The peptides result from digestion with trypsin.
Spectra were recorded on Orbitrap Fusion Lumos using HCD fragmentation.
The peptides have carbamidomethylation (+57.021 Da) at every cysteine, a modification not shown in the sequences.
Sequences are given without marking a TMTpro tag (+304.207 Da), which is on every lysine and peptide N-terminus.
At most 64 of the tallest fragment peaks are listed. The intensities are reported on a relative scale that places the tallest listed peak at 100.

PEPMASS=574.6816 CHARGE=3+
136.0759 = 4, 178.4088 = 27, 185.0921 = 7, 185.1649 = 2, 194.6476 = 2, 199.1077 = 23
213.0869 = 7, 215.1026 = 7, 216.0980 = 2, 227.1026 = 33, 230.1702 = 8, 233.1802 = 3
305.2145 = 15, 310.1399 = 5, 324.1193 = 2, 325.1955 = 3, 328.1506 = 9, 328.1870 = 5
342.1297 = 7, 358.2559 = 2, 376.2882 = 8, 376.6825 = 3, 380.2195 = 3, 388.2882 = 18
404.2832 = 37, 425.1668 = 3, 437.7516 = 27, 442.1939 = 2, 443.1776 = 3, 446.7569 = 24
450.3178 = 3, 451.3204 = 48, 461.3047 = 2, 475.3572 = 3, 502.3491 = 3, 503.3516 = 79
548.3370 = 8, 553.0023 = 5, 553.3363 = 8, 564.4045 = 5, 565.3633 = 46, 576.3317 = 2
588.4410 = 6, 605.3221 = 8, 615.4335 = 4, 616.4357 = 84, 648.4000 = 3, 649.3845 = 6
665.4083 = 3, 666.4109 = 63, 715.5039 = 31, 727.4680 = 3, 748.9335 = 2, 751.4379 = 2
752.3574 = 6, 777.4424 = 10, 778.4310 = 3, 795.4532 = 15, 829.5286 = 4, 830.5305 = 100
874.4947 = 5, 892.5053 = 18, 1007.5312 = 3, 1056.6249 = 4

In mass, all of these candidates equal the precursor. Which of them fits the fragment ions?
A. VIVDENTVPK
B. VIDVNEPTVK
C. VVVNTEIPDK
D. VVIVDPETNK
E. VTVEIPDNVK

D, sequence VVIVDPETNK.

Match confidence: very high, 99%
Annotated peaks: y1 = 451.3204, y2 = 565.3633, y3 = 666.4109, y4 = 795.4532, y5 = 892.5053, y5(2+) = 446.7569, y6 = 1007.5312, b1 = 404.2832, b2 = 503.3516, b3 = 616.4357, b4 = 715.5039, b5 = 830.5305, b7 = 1056.6249, y2-17 = 548.3370, y3-18 = 648.4000, y3-17 = 649.3845, y3-17(2+) = 325.1955, y4-18 = 777.4424, y4-17 = 778.4310, y5-18 = 874.4947, y5-18(2+) = 437.7516, a1 = 376.2882, a2 = 475.3572, a3 = 588.4410, int. DP-28 = 185.0921, int. PE-28 = 199.1077, int. DP = 213.0869, int. VD = 215.1026, int. TN = 216.0980, int. PE = 227.1026, int. PET-18 = 310.1399, int. DPE-18 = 324.1193, int. PET = 328.1506, int. IVD = 328.1870, int. DPE = 342.1297, int. PETN = 442.1939, int. DPET = 443.1776, tag ion = 305.2145